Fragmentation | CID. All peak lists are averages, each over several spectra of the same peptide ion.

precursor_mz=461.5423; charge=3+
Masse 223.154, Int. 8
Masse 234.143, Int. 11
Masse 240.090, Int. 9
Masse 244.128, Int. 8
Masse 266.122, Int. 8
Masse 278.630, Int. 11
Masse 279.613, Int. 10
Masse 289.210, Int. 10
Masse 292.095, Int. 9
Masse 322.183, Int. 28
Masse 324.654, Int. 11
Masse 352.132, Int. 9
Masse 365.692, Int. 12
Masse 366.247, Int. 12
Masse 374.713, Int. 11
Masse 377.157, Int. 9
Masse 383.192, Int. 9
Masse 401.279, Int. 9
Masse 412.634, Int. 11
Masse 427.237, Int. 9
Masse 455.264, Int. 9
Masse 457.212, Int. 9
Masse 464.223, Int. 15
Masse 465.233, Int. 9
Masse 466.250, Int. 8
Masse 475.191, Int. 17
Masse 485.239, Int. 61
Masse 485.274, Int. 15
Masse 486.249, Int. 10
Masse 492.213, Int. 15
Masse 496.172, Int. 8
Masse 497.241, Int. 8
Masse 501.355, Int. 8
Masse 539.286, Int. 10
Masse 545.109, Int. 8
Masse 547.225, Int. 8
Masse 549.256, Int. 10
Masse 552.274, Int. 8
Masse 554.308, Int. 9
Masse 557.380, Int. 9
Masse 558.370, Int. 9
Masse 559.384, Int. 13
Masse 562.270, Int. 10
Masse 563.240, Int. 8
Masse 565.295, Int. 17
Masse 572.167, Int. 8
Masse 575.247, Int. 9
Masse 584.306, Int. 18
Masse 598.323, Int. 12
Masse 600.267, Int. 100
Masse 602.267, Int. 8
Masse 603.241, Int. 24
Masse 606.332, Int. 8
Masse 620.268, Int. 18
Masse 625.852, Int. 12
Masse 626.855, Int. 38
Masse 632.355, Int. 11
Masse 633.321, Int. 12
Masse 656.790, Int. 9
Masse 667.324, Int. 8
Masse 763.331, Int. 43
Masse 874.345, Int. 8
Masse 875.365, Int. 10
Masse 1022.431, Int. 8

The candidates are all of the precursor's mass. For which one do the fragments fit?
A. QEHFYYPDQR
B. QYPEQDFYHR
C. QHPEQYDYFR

C, QHPEQYDYFR.

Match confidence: 99%
Peaks accounted for:
| m/z | ion |
|---|---|
| 600.267 | y4 |
| 485.239 | y3 |
| 763.331 | y5 |
| 322.183 | y2 |
| 603.241 | b5-NH3 |
| 620.268 | b5 |
| 475.191 | b4-NH3 |
| 492.213 | b4 |
| 464.223 | a4 |
| 486.249 | y3 M+1 |
| 465.233 | a4 M+1 |
| 602.267 | b5-H2O |
| 266.122 | b2 |